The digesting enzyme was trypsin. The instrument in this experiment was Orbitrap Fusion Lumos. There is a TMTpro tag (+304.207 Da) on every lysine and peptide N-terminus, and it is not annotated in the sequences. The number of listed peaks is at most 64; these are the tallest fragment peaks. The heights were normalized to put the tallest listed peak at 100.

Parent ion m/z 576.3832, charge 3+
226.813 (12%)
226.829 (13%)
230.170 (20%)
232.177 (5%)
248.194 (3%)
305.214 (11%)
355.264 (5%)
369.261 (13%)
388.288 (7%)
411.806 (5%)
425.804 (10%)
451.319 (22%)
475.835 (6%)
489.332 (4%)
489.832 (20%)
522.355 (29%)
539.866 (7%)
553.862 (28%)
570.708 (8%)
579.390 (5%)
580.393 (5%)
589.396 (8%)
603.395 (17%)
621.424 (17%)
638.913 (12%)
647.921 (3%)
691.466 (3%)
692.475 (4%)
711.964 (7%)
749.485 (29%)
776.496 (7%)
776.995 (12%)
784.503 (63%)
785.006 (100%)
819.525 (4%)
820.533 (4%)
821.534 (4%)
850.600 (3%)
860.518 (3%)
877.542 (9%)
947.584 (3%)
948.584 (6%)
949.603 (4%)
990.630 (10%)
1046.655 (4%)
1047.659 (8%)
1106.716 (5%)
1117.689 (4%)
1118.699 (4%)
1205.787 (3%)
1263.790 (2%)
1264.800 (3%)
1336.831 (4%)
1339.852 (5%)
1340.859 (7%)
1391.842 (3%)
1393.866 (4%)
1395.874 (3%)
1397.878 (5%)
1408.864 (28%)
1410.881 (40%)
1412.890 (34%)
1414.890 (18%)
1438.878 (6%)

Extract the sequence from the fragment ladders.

Charge 3+ and m/z 576.3832 put the neutral mass of the precursor at 1726.128 Da.

From the C-terminus, the y series, with water plus one proton (19.018) as its origin:
y1 451.319: +432.301 = K(+304.21)
y2 522.355: +71.036 = A
y3 621.424: +99.069 = V
y4 749.485: +128.061 = Q
y5 877.542: +128.057 = Q
y6 990.630: +113.088 = L/I
End of the y ladder to MH+: 736.51 = K(+304.21) with the terminal +304.21

Reading the b ions from the N-terminus, with a proton (1.007) as the start:
b2 850.600: +849.593 = a gap (could be K(+304.21) + L/I, after taking off the terminal +304.21, in either order)
b4 1106.716: +256.116 = tentatively Q + Q
b5 1205.787: +99.071 = V
Going from the last b ion to the whole peptide (MH+ minus water): 503.34 = a gap (could be A + K(+304.21), in either order)

This spectrum was matched to KLQQVAK, which has a computed mass of 1726.129 Da. These steps cannot tell L from I.

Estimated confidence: near certain
Annotation: [(522.355, "y2"), (749.485, "y4"), (553.862, "b4^2"), (451.319, "y1"), (489.832, "b3^2"), (603.395, "b5^2"), (621.424, "y3"), (369.261, "b1^2"), (638.913, "b6^2"), (305.214, "intact tag"), (990.630, "y6"), (425.804, "b2^2"), (877.542, "y5"), (570.708, "prec-17^3"), (1106.716, "b4"), (1205.787, "b5"), (850.600, "b2"), (860.518, "y5-17")]